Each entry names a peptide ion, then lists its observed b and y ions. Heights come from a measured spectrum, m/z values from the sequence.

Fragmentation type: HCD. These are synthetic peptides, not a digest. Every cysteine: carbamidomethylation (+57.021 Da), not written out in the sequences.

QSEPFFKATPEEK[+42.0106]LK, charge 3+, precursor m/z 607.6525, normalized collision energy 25
738.909; 100 (y12++)
785.440; 77 (y6)
393.224; 55 (y6++)
846.946; 19 (y14++)
616.848; 18 (y10++)
803.430; 18 (y13++)
690.382; 16 (y11++)
886.488; 12 (y7)
957.525; 12 (y8)
543.314; 11 (y9++)
216.098; 9 (b2)
345.140; 8 (b3)
688.388; 8 (y5)
559.345; 7 (y4)
443.748; 6 (y7++)
147.113; 3 (y1)
430.302; 3 (y3)
518.759; 3 (b9++)
260.197; 2 (y2)
736.330; 2 (b6)
1085.620; 2 (y9)

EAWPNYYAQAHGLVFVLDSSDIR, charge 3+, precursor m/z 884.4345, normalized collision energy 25
1133.069; 100 (y20++)
387.166; 9 (b3)
945.989; 9 (y17++)
805.405; 8 (y7)
288.203; 7 (y2)
1027.521; 7 (y18++)
1051.542; 7 (y9)
1084.542; 7 (y19++)
692.321; 6 (y6)
864.457; 5 (y16++)
577.294; 4 (y5)
904.473; 4 (y8)
1226.108; 4 (y21++)
201.087; 3 (b2)
1125.037; 3 (b20++)
1150.610; 3 (y10)
1320.716; 2 (y12)
1457.775; 2 (y13)
729.391; 1 (y13++)
764.910; 1 (y14++)
828.939; 1 (y15++)

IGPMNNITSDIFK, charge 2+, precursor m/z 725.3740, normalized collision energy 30
640.321; 100 (y11++)
710.372; 53 (y6)
1051.542; 45 (y9)
668.832; 38 (y12++)
294.181; 27 (y2)
823.456; 23 (y7)
937.499; 23 (y8)
1182.582; 16 (y10)
609.324; 15 (y5)
147.113; 14 (y1)
268.166; 11 (b3)
407.265; 10 (y3)
1336.657; 8 (y12)
1279.635; 6 (y11)
171.113; 5 (b2)
522.292; 5 (y4)
627.292; 5 (b6)
1043.483; 5 (b10)
513.249; 3 (b5)
740.376; 3 (b7)
399.206; 2 (b4)
591.795; 2 (y10++)
1156.567; 2 (b11)

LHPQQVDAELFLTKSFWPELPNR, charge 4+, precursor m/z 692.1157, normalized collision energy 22
363.201; 100 (y6++)
725.394; 75 (y6)
817.938; 58 (y13++)
687.862; 33 (y11++)
688.358; 33 (y17+++)
744.404; 33 (y12++)
927.991; 33 (b16++)
1021.031; 33 (b17++)
386.215; 25 (y3)
566.293; 25 (b10++)
874.480; 25 (y14++)
1018.495; 25 (b9)
509.751; 17 (b9++)
628.341; 17 (y5)
639.828; 17 (b11++)
251.150; 8 (b2)
456.240; 8 (y7++)
499.299; 8 (y4)
637.338; 8 (y10++)
1131.579; 8 (b10)

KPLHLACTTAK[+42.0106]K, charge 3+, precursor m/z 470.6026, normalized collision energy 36
317.218; 100 (y2)
476.298; 93 (b4)
821.419; 65 (y7)
489.303; 53 (y4)
388.255; 51 (y3)
590.351; 47 (y5)
536.284; 46 (y9++)
750.381; 45 (y6)
934.503; 40 (y8)
147.113; 29 (y1)
641.353; 15 (y11++)
660.419; 13 (b6)
238.653; 11 (b4++)
330.713; 11 (b6++)
339.239; 9 (b3)
589.382; 9 (b5)
1071.562; 9 (y9)
295.195; 8 (b5++)
226.155; 6 (b2)
592.826; 5 (y10++)
375.694; 3 (y6++)
410.729; 3 (b7++)
820.450; 3 (b7)
245.155; 1 (y4++)

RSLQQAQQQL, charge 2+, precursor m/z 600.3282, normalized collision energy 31
812.437; 100 (b7)
940.496; 75 (b8)
684.379; 59 (b6)
613.342; 56 (b5)
485.283; 47 (b4)
470.752; 20 (b8++)
342.693; 19 (b6++)
357.224; 19 (b3)
307.174; 14 (b5++)
260.160; 13 (y2)
534.781; 13 (b9++)
406.722; 12 (b7++)
1068.554; 9 (b9)
132.102; 8 (y1)